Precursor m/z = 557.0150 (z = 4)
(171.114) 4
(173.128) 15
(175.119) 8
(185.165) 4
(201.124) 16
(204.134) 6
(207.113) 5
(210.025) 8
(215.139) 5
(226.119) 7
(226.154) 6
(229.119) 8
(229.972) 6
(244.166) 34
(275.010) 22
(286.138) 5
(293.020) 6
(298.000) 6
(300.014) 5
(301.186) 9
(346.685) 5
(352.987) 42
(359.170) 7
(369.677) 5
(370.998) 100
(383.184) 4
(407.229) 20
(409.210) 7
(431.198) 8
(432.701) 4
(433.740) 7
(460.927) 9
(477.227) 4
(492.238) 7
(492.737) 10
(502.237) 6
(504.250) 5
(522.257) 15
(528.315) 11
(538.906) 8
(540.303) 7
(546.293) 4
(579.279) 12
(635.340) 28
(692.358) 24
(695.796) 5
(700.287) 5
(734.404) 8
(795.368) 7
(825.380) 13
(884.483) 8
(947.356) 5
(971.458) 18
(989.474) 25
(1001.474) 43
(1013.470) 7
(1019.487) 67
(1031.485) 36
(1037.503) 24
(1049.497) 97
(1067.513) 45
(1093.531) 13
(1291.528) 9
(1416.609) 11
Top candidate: DKEGC[+57.0215]GQD[+57.0215]SKEVTVIDYPK
Conf.: 10%
Runners-up: DKE[+57.0215]GC[+57.0215]GQDSKEVTVIDYPK [10%]; [+57.0215]-DKEGC[+57.0215]GQDSKEVTVIDYPK [5%]; D[+57.0215]KEGC[+57.0215]GQDSKEVTVIDYPK [5%]; other [70%]
Same sequence; the site is what is uncertain.
Observed mass: 2224.031 Da
Fragment ions (top candidate):
mz,ion
226.119,b2-H2O
226.154,y2-H2O
244.166,y2
407.229,y3
504.250,y4-H2O
522.257,y4
635.340,y5
695.796,b12 2+
734.404,y6
947.356,b8
1291.528,b11

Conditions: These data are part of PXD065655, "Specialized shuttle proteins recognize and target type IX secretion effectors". The origin of the sample is Flavobacterium johnsoniae. The sample: strain: CJ1827 (streptomycin-resistant derivative of ATCC 17061); material: cell lysate; medium: Casitone Yeast Extract (CYE); extract: anti-GFP co-immunoprecipitation after DSSO cross-linking. The proteins were cleaved with trypsin. The mass spectrometer was Q Exactive Plus. Multiply charged fragments may be listed at their singly charged m/z, since the data were charge-deconvoluted.